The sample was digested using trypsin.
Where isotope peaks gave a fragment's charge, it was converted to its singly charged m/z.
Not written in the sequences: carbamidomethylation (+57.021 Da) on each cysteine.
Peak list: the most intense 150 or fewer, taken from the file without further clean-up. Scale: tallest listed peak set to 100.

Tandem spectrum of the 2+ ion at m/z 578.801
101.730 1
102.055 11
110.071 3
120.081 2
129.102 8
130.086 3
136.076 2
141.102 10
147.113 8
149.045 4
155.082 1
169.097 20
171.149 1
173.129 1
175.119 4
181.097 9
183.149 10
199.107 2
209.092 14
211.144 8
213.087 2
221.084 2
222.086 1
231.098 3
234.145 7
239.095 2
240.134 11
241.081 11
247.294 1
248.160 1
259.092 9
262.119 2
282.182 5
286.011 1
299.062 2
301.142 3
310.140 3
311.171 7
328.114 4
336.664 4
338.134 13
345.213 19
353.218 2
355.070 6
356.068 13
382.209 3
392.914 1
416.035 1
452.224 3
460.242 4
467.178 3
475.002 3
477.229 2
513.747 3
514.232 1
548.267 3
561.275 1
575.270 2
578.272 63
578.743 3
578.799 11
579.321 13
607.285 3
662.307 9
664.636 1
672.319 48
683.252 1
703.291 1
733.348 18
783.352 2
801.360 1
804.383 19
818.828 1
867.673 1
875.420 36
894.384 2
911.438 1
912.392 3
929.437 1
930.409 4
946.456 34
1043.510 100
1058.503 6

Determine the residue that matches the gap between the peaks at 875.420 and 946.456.
Delta = 71.036; match: alanine (A) (residue mass 71.037).

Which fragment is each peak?
y11	1043.510
y9	875.420
y10	946.456
internal-PA	169.097
y8	804.383
y7	733.348
internal-PAA	240.134
immonium E	102.055
precursor++	578.799
internal-PA-CO	141.102
a2	183.149
y6	662.307
b2	211.144
y1-H2O	129.102
y1	147.113
y2	234.145
internal-PAAA	311.171
b3	282.182
y11-NH3++	513.747
y1-NH3	130.086
internal-PAAAA	382.209
y5	548.267
y4	477.229
b4	353.218
y10-NH3	929.437

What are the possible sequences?
IPAAAANANESK - very high, 99%

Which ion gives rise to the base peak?
You are looking at y11 at m/z 1043.510, which corresponds to the last 11 residues (PAAAANANESK), charge 1+.